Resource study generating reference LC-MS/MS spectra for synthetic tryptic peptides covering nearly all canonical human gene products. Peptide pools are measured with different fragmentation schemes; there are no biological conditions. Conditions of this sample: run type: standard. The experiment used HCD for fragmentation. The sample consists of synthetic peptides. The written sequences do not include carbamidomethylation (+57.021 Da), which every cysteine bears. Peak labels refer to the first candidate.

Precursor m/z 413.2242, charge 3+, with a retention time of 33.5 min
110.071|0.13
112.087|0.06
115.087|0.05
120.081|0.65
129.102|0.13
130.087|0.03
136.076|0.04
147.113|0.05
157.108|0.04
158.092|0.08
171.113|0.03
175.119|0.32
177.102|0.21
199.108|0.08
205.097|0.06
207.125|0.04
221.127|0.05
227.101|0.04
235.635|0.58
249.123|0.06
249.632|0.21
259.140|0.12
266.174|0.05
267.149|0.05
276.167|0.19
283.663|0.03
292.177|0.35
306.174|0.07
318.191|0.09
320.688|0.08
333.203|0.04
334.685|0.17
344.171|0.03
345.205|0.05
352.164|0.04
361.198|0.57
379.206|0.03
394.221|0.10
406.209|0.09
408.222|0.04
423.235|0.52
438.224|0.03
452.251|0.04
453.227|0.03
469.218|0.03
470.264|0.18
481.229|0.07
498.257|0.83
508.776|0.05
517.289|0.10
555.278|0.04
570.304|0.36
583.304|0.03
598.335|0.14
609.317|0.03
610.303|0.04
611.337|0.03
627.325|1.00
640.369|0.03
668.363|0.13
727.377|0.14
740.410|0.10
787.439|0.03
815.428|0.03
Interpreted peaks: 110.07 imm(H), 112.09 imm(R-NH3), 120.08 imm(F), 157.11 y1-H2O, 158.09 y1-NH3, 171.11 internal-LG, 175.12 y1, 177.10 a2, 205.10 b2, 221.13 internal-FT-CO, 249.12 internal-FT, 249.63 b4²⁺, 259.14 y2-NH3, 276.17 y2, 306.17 b5²⁺, 333.20 a3, 334.69 b6²⁺, 344.17 b3-NH3, 352.16 internal-GFF, 361.20 b3, 406.21 y3-NH3, 408.22 b7²⁺, 423.24 y3, 470.26 a4, 481.23 b4-NH3, 498.26 b4, 508.78 y8-NH3²⁺, 517.29 y8²⁺, 570.30 y4, 609.32 y5-H2O, 610.30 y5-NH3, 611.34 b5, 627.33 y5, 640.37 a6, 668.36 b6, 740.41 y6, 787.44 a7, 815.43 b7
Matches: {"GFRHLGFFTR": 0.99}
Formula: C59H84N18O12
Theoretical neutral mass: 1236.6516 Da
Explained intensity: 74%
Backbone bonds with an ion: 8 of 9
Observed mass: 1236.651 Da
Order taken from the database: G1-F2